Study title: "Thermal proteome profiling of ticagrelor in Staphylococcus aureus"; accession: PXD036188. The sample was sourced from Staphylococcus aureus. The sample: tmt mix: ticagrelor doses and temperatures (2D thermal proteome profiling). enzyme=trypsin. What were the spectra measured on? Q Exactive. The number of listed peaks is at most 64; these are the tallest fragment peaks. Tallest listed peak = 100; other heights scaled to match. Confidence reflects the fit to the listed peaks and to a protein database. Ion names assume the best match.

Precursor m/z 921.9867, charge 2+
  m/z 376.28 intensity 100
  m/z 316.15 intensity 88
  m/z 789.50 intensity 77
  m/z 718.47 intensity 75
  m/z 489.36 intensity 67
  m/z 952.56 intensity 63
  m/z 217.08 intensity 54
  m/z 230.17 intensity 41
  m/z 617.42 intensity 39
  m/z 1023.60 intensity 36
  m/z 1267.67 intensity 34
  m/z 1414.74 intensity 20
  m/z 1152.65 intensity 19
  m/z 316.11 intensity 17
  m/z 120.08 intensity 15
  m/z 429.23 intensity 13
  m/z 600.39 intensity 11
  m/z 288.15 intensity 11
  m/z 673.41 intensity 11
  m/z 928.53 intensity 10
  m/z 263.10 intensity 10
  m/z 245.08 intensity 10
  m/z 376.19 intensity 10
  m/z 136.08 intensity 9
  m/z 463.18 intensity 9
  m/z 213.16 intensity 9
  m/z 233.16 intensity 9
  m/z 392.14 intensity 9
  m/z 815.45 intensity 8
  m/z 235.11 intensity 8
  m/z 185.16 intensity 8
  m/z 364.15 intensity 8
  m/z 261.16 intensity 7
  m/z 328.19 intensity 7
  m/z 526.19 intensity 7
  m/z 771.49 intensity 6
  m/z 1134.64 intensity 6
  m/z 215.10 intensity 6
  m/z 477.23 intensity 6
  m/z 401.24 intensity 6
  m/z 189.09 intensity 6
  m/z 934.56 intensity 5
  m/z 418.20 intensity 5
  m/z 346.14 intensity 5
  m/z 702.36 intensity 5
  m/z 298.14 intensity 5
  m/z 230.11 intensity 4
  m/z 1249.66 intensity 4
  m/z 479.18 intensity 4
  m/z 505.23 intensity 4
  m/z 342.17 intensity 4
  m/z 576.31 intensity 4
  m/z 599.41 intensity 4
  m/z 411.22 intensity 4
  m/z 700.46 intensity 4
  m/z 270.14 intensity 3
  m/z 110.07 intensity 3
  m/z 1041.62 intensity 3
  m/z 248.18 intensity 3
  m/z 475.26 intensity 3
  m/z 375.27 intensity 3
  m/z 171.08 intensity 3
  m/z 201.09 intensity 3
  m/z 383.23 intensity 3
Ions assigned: 376.28 -> y(1) +K[+229.1629], 489.36 -> y(2) +I, 617.42 -> y(3) +Q, 718.47 -> y(4) +T, 789.50 -> y(5) +A, 952.56 -> y(6) +Y, 1023.60 -> y(7) +A, 1152.65 -> y(8) +E, 1267.67 -> y(9) +D, 1414.74 -> y(10) +F, 217.08 -> b(2) +TD, 316.15 -> b(3) +V, 429.23 -> b(4) +L, 576.31 -> b(5) +F, 599.41 -> y(3)-H2O, 600.39 -> y(3)-NH3, 700.46 -> y(4)-H2O, 771.49 -> y(5)-H2O, 934.56 -> y(6)-H2O, 1134.64 -> y(8)-H2O, 1249.66 -> y(9)-H2O, 298.14 -> b(3)-H2O, 411.22 -> b(4)-H2O, 189.09 -> a(2), 288.15 -> a(3), 401.24 -> a(4), 185.16 -> internal VL-CO, 201.09 -> internal EA, 213.16 -> internal VL, 215.10 -> internal DV, 230.11 -> internal TQ, 233.16 -> internal LF-CO, 235.11 -> internal AY, 245.08 -> internal DE, 261.16 -> internal LF, 263.10 -> internal FD, 316.11 -> internal DEA, 328.19 -> internal DVL, 346.14 -> internal EAY-H2O, 364.15 -> internal EAY, 376.19 -> internal LFD, 392.14 -> internal FDE, 463.18 -> internal FDEA, 475.26 -> internal DVLF, 479.18 -> internal DEAY, 505.23 -> internal LFDE, 120.08 -> imm F, 136.08 -> imm Y, 230.17 -> whole tag
Match: TDVLFDEAYATQIK[+229.1629] [99%]
Mods: a TMT 6/10/11-plex tag on K14
Elemental formula: C81[13C]4H132N17[15N]O27
Intensity explained: 93%
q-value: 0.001
Neutral mass: 1841.959 Da